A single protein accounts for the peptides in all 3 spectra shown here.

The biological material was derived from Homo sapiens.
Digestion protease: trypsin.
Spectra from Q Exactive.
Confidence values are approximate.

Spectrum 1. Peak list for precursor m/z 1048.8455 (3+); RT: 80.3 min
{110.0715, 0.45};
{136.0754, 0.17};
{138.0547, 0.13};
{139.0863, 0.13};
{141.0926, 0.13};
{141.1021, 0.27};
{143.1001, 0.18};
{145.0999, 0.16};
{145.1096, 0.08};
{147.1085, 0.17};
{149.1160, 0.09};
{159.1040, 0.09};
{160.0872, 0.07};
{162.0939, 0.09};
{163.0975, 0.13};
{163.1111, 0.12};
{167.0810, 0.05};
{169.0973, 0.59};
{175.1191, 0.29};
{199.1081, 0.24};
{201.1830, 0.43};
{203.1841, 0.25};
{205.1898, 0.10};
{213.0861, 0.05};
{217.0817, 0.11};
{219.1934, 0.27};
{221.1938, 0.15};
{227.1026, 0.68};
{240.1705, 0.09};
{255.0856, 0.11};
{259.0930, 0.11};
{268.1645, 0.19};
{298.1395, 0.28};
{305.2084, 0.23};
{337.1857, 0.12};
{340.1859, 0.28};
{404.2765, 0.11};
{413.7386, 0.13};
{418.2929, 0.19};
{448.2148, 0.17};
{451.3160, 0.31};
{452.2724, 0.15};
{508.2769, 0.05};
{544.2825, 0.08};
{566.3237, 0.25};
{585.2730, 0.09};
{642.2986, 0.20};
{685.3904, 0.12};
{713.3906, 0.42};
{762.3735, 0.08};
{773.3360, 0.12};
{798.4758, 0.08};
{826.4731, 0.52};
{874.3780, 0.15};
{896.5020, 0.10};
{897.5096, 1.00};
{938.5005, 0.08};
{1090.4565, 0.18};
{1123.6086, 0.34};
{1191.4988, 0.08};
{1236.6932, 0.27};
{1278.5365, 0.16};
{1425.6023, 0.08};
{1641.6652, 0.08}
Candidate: (itraq8)-FNFLAPELPAVSEFSTSETMGHSADR, 0.99
Labelled peaks: 897.51 b5, 227.10 int(PE), 169.10 int(AP), 826.47 b4, 110.07 imm H, 713.39 b3, 1123.61 b7, 175.12 y1, 298.14 int(APE), 340.19 int(PEL), 1236.69 b8, 141.10 int(AP-CO), 566.32 b2, 199.11 int(PE-CO), 642.30 y6, 268.16 int(PAV), 1090.46 y10, 448.21 y4, 1278.54 y12, 874.38 y8, 685.39 a3, 773.34 y7, 217.08 int(SE), 585.27 y5, 1425.60 y13, 798.48 a4, 1641.67 y15, 1191.50 y11, 508.28 int(PELPA)

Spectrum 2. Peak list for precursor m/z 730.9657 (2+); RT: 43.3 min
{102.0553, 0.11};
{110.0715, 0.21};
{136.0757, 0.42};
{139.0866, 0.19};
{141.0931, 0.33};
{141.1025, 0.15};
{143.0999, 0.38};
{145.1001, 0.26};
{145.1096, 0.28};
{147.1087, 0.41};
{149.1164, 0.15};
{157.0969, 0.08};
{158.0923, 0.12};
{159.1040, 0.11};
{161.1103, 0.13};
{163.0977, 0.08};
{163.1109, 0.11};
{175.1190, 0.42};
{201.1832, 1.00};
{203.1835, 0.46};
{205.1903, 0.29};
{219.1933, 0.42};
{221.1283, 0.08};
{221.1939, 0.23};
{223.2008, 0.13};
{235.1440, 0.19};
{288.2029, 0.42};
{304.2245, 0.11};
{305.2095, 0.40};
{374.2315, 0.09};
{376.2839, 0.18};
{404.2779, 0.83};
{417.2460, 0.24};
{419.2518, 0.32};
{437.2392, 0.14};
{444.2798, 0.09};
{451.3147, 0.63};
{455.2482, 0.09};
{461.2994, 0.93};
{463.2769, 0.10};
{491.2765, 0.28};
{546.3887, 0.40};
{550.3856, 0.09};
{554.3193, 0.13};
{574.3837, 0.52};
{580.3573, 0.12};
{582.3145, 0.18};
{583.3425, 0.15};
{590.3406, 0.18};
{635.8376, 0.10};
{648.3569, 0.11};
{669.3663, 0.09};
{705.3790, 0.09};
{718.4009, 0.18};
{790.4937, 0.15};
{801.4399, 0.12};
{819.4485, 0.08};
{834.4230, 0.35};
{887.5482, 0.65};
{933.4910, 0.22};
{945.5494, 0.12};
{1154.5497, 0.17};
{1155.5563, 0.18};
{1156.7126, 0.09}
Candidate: (itraq8)-VGLPPLEK(itraq8), 0.98
Labelled peaks: 461.30 b2, 404.28 b1, 887.55 y5, 451.31 y1, 574.38 b3, 546.39 a3, 305.21 cleaved tag, 376.28 a1, 790.49 y4, 437.24 int(PPLE), 580.36 y2, 102.06 imm E, 444.28 y5++

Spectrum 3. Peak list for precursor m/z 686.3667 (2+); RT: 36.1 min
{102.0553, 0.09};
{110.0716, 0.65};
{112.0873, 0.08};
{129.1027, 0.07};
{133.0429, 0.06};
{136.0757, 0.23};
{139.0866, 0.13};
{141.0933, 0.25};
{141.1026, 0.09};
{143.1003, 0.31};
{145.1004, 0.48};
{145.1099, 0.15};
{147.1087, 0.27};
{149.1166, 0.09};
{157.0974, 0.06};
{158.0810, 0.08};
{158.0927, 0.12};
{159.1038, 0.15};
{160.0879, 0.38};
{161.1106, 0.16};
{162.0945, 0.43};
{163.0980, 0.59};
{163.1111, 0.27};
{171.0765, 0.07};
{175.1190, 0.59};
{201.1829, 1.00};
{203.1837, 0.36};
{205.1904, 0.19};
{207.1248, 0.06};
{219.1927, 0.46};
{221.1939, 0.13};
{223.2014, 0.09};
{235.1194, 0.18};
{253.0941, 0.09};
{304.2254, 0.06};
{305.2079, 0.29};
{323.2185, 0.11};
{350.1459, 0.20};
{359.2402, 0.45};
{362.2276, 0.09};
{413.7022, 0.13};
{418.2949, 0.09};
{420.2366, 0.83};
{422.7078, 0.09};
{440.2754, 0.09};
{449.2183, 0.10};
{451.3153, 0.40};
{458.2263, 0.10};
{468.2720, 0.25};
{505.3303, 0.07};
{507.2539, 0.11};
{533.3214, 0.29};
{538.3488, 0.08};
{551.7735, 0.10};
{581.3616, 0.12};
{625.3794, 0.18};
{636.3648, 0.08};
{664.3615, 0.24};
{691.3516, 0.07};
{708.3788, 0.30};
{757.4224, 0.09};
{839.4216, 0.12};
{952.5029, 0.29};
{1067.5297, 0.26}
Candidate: (itraq8)-DLMPHDLAR, 0.99
Labelled peaks: 420.24 b1, 110.07 imm H, 175.12 y1, 359.24 y3, 708.38 y6, 533.32 b2, 952.50 y8, 664.36 b3, 350.15 int(PHD), 158.09 y1-NH3, 839.42 y7, 507.25 b6++, 636.36 a3, 112.09 imm R-NH3, 691.35 y6-NH3, 505.33 a2

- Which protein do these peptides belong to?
  Trifunctional enzyme subunit beta, mitochondrial (HADHB, P55084).

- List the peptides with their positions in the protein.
  DLMPHDLAR (73-81), FNFLAPELPAVSEFSTSETMGHSADR (204-229), VGLPPLEK (409-416).

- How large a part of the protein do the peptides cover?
  A total of 43 of 474 residues (9%).